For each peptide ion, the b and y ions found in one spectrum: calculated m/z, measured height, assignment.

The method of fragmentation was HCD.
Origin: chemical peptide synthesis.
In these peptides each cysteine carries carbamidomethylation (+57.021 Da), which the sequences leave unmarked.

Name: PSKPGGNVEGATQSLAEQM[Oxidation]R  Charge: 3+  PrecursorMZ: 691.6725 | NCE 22
175.12 = 8 y1; 185.09 = 10 b2
313.19 = 30 b3; 322.15 = 7 y2
369.20 = 8 b8^2; 450.21 = 20 y3
497.75 = 10 b11^2; 540.26 = 18 y9^2
548.28 = 12 b12^2; 579.26 = 38 y4
612.30 = 45 b13^2; 638.33 = 14 b7
650.29 = 100 y5; 655.82 = 30 b14^2
712.36 = 38 b15^2; 747.88 = 17 b16^2
763.38 = 30 y6; 812.40 = 14 b17^2
850.41 = 61 y7; 880.92 = 23 y17^2
978.47 = 16 y8; 994.50 = 24 b11

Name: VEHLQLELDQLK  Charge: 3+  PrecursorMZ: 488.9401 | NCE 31
147.11 = 32 y1; 229.12 = 12 b2
240.13 = 9 b4^2; 260.20 = 18 y2
304.16 = 16 b5^2; 308.69 = 6 y5^2
360.71 = 7 b6^2; 366.18 = 27 b3
388.26 = 10 y3; 479.26 = 20 b4
503.28 = 54 y4; 607.32 = 64 b5
616.37 = 100 y5; 618.85 = 7 y10^2
683.37 = 9 y11^2; 720.40 = 24 b6
745.41 = 40 y6; 849.45 = 12 b7
858.49 = 18 y7

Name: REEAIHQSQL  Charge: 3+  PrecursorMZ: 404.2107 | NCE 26
132.10 = 27 y1; 286.15 = 5 b2
368.69 = 24 b6^2; 415.19 = 14 b3
432.72 = 65 b7^2; 476.24 = 100 b8^2
486.23 = 18 b4; 540.27 = 31 b9^2
599.31 = 27 b5; 736.37 = 32 b6